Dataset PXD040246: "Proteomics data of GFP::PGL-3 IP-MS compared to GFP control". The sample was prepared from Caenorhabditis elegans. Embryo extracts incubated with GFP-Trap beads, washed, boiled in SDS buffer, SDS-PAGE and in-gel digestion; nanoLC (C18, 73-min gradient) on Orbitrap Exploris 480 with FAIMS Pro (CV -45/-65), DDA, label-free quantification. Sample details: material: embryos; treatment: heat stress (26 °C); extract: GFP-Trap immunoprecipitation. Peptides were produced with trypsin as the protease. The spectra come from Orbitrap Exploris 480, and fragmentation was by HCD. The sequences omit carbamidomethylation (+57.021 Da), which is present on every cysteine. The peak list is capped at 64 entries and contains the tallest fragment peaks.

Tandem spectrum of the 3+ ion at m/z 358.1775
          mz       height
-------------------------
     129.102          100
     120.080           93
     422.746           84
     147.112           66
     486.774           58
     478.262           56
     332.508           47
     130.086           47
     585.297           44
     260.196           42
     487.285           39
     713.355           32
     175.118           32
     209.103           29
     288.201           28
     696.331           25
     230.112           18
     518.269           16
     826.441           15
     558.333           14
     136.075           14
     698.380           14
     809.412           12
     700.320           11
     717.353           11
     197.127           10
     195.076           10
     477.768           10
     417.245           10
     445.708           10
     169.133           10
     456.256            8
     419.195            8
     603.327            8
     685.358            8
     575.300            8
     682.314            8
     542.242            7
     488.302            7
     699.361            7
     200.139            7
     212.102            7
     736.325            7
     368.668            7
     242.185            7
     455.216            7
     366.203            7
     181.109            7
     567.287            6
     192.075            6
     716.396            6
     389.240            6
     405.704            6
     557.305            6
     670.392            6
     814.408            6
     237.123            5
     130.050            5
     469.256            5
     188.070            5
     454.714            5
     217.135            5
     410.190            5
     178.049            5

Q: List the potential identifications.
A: FAHGENELR
Reliability: fairly confident, 95%

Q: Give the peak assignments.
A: 120.080 (imm F) | 175.118 (y1) | 288.201 (y2) | 417.245 (y3) | 419.195 (y7-17(2+)) | 454.714 (y8-17(2+)) | 542.242 (b5) | 700.320 (y6-17) | 717.353 (y6)

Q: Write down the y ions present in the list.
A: y1, y2, y3 and y6.

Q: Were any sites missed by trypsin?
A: No, none.

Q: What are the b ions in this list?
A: b5.

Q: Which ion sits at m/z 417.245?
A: The peak at m/z 417.245 is the ion y3, which here means the last 3 residues (ELR), charge 1+.